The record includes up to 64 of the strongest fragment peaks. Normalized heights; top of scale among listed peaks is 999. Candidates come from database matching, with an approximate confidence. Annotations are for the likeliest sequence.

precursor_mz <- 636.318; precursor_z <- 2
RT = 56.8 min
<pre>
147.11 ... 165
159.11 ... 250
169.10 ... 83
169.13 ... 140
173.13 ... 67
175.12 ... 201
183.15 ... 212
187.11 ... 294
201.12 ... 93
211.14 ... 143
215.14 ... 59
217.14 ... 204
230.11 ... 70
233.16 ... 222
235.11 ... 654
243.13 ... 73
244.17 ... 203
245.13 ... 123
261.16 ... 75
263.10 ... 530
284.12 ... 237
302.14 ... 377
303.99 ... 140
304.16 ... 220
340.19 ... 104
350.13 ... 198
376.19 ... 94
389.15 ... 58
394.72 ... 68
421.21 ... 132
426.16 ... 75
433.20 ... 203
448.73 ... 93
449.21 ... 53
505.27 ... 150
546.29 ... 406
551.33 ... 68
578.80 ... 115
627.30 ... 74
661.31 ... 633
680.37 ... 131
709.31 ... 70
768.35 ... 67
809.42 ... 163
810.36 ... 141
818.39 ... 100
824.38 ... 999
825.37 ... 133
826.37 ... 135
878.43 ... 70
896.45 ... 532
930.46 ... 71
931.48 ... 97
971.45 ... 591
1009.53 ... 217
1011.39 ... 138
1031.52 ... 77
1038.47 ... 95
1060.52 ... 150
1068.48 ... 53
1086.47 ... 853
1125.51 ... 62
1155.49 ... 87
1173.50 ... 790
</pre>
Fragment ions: 147.11 y1 +K, 551.33 y4 +TFR, 680.37 y5 +E, 809.42 y6 +E, 896.45 y7 +S, 448.73 y7++, 1009.53 y8 +L, 505.27 y8++, 578.80 y9++ +F, 263.10 b2 +DF, 376.19 b3 +L, 1125.51 b9, 878.43 y7-H2O, 235.11 a2, 627.30 prec-H2O++
Peptide candidates: {"DFLSEETFRK": "99%"}
Likely also present: VSDFYDIEER (2+, m/z 636.79): 175.12 y1, 187.11 b2, 302.14 b3, 304.16 y2, 433.20 y3, 546.29 y4, 661.31 y5, 824.38 y6, 971.45 y7, 1086.47 y8, 1173.50 y9

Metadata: Species sampled: Bos taurus. Recorded for this sample: material: testes parenchyma. Enzymatic digestion was performed using trypsin. Measured on Q Exactive (HCD).